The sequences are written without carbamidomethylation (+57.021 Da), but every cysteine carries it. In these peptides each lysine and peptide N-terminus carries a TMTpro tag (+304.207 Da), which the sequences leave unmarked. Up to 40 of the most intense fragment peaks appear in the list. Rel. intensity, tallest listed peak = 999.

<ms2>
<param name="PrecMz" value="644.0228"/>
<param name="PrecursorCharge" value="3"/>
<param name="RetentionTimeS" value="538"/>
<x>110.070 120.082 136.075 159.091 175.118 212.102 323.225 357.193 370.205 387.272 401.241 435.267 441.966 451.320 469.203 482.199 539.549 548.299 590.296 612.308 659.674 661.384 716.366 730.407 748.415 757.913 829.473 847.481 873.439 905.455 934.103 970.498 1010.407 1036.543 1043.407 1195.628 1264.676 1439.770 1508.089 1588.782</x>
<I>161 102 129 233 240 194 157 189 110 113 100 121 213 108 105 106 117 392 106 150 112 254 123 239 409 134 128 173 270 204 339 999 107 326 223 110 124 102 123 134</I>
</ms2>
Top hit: DQISVLPNEQDLVR (confidence 0.99)
Mods: only the fixed ones
Theoretical neutral mass: 1929.0492 Da
Mass error: -1.4 ppm
Protein match: C-Jun-amino-terminal kinase-interacting protein 4 (SPAG9, O60271)
Protein positions: 946-959
Order not shown by the fragments: D1-Q2, N8-D11, L12-V13
Fragment ions: [(175.118, "y1"), (387.272, "y3"), (873.439, "y7"), (970.498, "y8"), (548.299, "b2"), (661.384, "b3"), (748.415, "b4"), (847.481, "b5"), (730.407, "b4-H2O"), (829.473, "b5-H2O"), (212.102, "internal PN"), (469.203, "internal PNEQ")]

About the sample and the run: The sample comes from Homo sapiens. Digestion protease: trypsin. Precursors were fragmented using HCD; instrument: Orbitrap Astral.